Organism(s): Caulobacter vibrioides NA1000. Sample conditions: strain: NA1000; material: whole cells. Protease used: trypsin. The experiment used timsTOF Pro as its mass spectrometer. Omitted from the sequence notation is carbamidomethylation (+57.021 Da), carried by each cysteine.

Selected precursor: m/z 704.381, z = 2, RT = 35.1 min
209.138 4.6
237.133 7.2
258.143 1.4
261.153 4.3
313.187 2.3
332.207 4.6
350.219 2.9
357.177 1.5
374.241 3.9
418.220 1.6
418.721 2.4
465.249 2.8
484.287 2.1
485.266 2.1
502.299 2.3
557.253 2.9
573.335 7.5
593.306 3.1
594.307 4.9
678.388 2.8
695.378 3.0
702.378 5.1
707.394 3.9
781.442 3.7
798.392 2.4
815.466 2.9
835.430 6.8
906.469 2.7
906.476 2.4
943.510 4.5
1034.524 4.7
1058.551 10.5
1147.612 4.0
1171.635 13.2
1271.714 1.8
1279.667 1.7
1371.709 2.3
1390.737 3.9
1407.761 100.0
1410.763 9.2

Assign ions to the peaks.
a2: 209.138
b2: 237.133
y2: 261.153
internal AQL: 313.187
b3-18: 332.207
b3: 350.219
internal LDQ: 357.177
y3: 374.241
b7^2: 418.220
b4: 465.249
y4-18: 484.287
y4-17: 485.266
y4: 502.299
y5: 573.335
b5: 593.306
p-18^2: 695.378
y6: 702.378
y7: 815.466
b7: 835.430
b8: 906.469
y8: 943.510
b9: 1034.524
y9: 1058.551
b10: 1147.612
y10: 1171.635
p: 1407.761

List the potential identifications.
HVLDQIEAQLNK
How sure: confident, 99%

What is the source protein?
Acetolactate synthase small subunit (CCNA_02186, A0A0H3CBE5), residues 78 to 89.

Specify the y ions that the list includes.
y2, y3, y4, y5, y6, y7, y8, y9 and y10.

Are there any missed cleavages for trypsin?
Zero missed sites.